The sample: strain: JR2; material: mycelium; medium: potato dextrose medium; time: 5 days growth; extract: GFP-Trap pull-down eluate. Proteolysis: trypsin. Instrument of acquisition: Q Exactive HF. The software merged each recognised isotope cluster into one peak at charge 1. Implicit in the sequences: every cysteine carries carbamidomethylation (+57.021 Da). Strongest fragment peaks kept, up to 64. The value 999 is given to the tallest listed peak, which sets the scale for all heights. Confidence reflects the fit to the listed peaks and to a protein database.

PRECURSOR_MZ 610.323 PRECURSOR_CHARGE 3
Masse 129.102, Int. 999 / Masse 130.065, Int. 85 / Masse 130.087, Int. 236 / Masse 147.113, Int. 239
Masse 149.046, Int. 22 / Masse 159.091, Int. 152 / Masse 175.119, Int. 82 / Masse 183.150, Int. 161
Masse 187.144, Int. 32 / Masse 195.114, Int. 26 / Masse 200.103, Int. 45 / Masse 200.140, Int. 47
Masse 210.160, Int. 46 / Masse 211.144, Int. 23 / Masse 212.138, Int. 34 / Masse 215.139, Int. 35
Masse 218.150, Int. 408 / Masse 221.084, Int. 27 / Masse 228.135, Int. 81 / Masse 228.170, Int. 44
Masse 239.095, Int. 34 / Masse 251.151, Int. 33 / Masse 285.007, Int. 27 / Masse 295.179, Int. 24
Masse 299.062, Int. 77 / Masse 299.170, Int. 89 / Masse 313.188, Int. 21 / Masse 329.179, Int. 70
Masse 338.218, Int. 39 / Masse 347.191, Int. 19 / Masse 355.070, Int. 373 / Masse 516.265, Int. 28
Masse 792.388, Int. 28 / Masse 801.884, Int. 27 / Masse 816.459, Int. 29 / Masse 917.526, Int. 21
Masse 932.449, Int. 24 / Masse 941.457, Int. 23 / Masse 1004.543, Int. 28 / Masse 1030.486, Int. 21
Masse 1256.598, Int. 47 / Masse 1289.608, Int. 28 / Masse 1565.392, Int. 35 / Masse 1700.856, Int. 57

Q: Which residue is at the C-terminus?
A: It is lysine (K).

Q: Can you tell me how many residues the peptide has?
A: 15 residues.

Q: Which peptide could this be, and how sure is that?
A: KVQALEVERDQWEAK - 0.99

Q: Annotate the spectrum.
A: y1 at 147.113, y2 at 218.150, y3 at 347.191, y7 at 932.449, y10 at 1289.608, y14 at 1700.856, b2 at 228.170, y1-H2O at 129.102, y1-NH3 at 130.087, y2-H2O at 200.140, y3-H2O at 329.179, y13-H2O^2 at 792.388, b2-H2O at 210.160, b2-NH3 at 211.144, b3-H2O at 338.218, int VQA at 299.170, int QAL at 313.188, imm W at 159.091

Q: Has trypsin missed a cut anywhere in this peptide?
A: Yes: after K1 and R9 (2 in all).